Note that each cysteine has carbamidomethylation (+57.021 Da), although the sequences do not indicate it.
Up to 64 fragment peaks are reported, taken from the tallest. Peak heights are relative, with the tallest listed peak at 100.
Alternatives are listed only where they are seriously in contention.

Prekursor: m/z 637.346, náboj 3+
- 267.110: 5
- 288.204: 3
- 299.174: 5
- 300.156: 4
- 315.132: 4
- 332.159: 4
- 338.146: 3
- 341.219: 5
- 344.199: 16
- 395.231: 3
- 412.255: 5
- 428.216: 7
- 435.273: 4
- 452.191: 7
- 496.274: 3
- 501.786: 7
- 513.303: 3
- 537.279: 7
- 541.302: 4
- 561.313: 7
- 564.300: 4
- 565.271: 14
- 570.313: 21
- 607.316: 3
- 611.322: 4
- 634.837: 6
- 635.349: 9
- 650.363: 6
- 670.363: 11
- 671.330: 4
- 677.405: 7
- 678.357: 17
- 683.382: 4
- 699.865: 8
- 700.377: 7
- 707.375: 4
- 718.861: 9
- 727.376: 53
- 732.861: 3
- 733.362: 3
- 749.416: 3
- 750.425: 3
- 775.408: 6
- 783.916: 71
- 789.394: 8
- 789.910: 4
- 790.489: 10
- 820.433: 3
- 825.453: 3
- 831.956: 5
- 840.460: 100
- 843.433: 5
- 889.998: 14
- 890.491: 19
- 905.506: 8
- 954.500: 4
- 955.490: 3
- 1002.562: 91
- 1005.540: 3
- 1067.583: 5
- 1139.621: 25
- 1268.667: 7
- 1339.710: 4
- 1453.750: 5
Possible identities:
1. MVILNAEHPDILEFIR	99%
Chemical formula: C87H140N22O24S; Cleavages seen: 13 of 15; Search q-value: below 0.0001; Precursor neutral mass: 1909.016 Da
Peaks accounted for:
- 267.110: 5 internal EH
- 288.204: 3 y2
- 299.174: 5 internal LNA
- 300.156: 4 unassigned
- 315.132: 4 internal NAE
- 332.159: 4 unassigned
- 338.146: 3 internal AEH
- 341.219: 5 internal ILN
- 344.199: 16 b3
- 395.231: 3 unassigned
- 412.255: 5 internal ILNA
- 428.216: 7 internal LNAE
- 435.273: 4 y3
- 452.191: 7 internal NAEH
- 496.274: 3 unassigned
- 501.786: 7 y8++
- 513.303: 3 unassigned
- 537.279: 7 unassigned
- 541.302: 4 unassigned
- 561.313: 7 y9-H2O++
- 564.300: 4 unassigned
- 565.271: 14 unassigned
- 570.313: 21 y9++
- 607.316: 3 unassigned
- 611.322: 4 unassigned
- 634.837: 6 y10++
- 635.349: 9 unassigned
- 650.363: 6 unassigned
- 670.363: 11 y11++
- 671.330: 4 unassigned
- 677.405: 7 y5
- 678.357: 17 unassigned
- 683.382: 4 unassigned
- 699.865: 8 unassigned
- 700.377: 7 unassigned
- 707.375: 4 unassigned
- 718.861: 9 y12-NH3++
- 727.376: 53 y12++
- 732.861: 3 unassigned
- 733.362: 3 unassigned
- 749.416: 3 unassigned
- 750.425: 3 unassigned
- 775.408: 6 y13-NH3++
- 783.916: 71 y13++
- 789.394: 8 unassigned
- 789.910: 4 unassigned
- 790.489: 10 y6
- 820.433: 3 unassigned
- 825.453: 3 unassigned
- 831.956: 5 y14-NH3++
- 840.460: 100 y14++
- 843.433: 5 unassigned
- 889.998: 14 y15++
- 890.491: 19 unassigned
- 905.506: 8 y7
- 954.500: 4 unassigned
- 955.490: 3 unassigned
- 1002.562: 91 y8
- 1005.540: 3 unassigned
- 1067.583: 5 unassigned
- 1139.621: 25 y9
- 1268.667: 7 y10
- 1339.710: 4 y11
- 1453.750: 5 y12

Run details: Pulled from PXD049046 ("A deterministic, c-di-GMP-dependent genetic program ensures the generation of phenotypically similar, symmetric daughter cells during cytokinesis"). Material from Myxococcus xanthus was analysed. The sample: material: cells; treatment: biotin 100 µM and cephalexin 35 µg/ml; time: 4 h; medium: 1% CTT liquid medium; extract: streptavidin enrichment of biotinylated proteins, on-bead tryptic digest. Digest: trypsin. How were the spectra acquired? On Orbitrap Exploris 480, using HCD.